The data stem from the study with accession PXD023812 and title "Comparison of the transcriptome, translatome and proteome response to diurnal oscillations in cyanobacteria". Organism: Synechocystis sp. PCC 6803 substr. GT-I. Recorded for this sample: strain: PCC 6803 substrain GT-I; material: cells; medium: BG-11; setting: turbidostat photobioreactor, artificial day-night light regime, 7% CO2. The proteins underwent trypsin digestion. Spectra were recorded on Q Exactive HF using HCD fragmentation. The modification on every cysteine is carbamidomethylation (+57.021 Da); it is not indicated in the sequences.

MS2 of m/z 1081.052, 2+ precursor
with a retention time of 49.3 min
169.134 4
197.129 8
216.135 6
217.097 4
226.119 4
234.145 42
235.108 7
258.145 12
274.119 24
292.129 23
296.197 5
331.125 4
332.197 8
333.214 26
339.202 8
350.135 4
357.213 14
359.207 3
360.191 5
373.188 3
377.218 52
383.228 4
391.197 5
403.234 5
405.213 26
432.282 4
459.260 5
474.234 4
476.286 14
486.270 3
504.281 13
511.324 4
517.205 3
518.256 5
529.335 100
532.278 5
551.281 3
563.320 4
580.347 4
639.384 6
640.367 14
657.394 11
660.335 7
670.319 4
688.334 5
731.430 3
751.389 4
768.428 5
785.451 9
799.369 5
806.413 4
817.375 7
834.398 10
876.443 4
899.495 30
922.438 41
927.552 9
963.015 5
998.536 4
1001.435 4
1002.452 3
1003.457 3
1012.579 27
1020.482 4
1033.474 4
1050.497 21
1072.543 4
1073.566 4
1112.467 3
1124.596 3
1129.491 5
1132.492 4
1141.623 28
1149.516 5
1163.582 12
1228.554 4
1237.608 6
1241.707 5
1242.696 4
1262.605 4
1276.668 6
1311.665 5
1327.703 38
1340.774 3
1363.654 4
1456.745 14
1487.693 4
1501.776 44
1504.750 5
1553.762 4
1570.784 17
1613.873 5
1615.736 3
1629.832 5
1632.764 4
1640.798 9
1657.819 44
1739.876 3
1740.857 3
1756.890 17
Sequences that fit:
  FSGIVSNEWELNQQPVVSK (99%)
Modifications: none
Calculated monoisotopic mass: 2160.0851 Da
Bonds covered: 16 of 18
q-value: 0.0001
Protein: Slr0552 protein (slr0552, Q55514)
Annotated peaks: 234.145 y2+; 333.214 y3+; 432.282 y4+; 529.335 y5+; 657.394 y6+; 785.451 y7+; 899.495 y8+; 1012.579 y9+; 1141.623 y10+; 1327.703 y11+; 1456.745 y12+; 1570.784 y13+; 1657.819 y14+; 1756.890 y15+; 235.108 b2+; 292.129 b3+; 405.213 b4+; 504.281 b5+; 834.398 b8+; 1020.482 b9+; 1149.516 b10+; 1262.605 b11+; 1632.764 b14+; 216.135 y2-H2O+; 511.324 y5-H2O+; 639.384 y6-H2O+; 640.367 y6-NH3+; 768.428 y7-NH3+; 1124.596 y10-NH3+; 1553.762 y13-NH3+; 1640.798 y14-NH3+; 217.097 b2-H2O+; 274.119 b3-H2O+; 486.270 b5-H2O+; 688.334 b7-NH3+; 817.375 b8-NH3+; 1003.457 b9-NH3+; 1132.492 b10-NH3+; 1487.693 b13-NH3+; 1615.736 b14-NH3+; 377.218 a4+; 476.286 a5+; 1072.543 precursor-NH3++; 169.134 int. PV-CO; 197.129 int. PV; 226.119 int. QP; 258.145 int. SGI; 296.197 int. PVV; 331.125 int. SNE; 357.213 int. SGIV; 383.228 int. PVVS; 517.205 int. SNEW
Apparently also in the isolation window: ALFAEQPQLIQPGGNAYTSR [z=2] - 332.197 b3+; 403.234 b4+; 532.278 b5+; 660.335 b6+; 922.438 y9+; 998.536 b9+; 1050.497 y10+; 1163.582 y11+; 1276.668 y12+; 1501.776 y14+; 1629.832 y15+